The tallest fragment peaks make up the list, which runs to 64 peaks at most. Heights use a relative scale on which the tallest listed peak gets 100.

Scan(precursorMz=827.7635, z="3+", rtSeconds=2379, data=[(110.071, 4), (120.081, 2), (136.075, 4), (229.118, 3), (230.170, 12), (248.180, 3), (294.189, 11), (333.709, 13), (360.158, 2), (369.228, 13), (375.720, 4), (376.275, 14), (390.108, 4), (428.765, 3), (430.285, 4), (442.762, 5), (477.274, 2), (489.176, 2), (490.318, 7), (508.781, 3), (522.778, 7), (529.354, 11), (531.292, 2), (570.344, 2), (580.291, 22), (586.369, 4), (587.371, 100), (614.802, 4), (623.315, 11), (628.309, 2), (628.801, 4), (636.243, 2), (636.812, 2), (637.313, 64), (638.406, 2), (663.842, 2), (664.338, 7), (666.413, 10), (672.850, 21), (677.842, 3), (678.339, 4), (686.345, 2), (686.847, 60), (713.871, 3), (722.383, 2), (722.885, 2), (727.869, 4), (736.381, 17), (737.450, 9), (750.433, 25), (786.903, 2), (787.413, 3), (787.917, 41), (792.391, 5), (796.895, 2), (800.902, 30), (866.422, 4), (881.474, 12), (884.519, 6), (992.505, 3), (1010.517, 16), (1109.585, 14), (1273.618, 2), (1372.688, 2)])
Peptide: [TMT6plex]-TVVHAFC[Carbamidomethyl]DNVVEMYPNK[TMT6plex]
Reliability: near certain
PTMs: a TMT 6/10/11-plex tag on the N-terminus, carbamidomethylation on C7 and a TMT 6/10/11-plex tag on K17; Monoisotopic mass: 2480.2598 Da; Explained intensity: 81%; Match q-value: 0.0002; Protein: (Fe-S)-binding protein (DQK91_09065, A0A6P1ZGE9); Position in protein: 352-368; Taxon: Oceanidesulfovibrio marinus
Fragment annotation:
- imm H, 110.071
- imm F, 120.081
- imm Y, 136.075
- internal-VE, 229.118
- cleaved tag, 230.170
- y3^2, 294.189
- b4^2, 333.709
- internal-VEM, 360.158
- b5^2, 369.228
- y4^2, 375.720
- y1, 376.275
- internal-C[Carbamidomethyl]DN, 390.108
- b2, 430.285
- b6^2, 442.762
- internal-C[Carbamidomethyl]DNV, 489.176
- y2, 490.318
- b7^2, 522.778
- b3, 529.354
- y3-NH3, 570.344
- b8^2, 580.291
- y3, 587.371
- b9-H2O^2, 628.309
- b9-NH3^2, 628.801
- b9^2, 637.313
- b4, 666.413
- b10-H2O^2, 677.842
- b10-NH3^2, 678.339
- b10^2, 686.847
- b11-NH3^2, 727.869
- b11^2, 736.381
- b5, 737.450
- y4, 750.433
- b12-NH3^2, 792.391
- b12^2, 800.902
- b13^2, 866.422
- y5, 881.474
- b6, 884.519
- y6-H2O, 992.505
- y6, 1010.517
- y7, 1109.585
- b9, 1273.618
- b10, 1372.688

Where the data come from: Sample source (organism): Oceanidesulfovibrio marinus. Conditions of this sample: run type: fraction series; strain: CS1; material: cells. Protein digestion was performed with trypsin. These are HCD spectra acquired on Q Exactive Plus.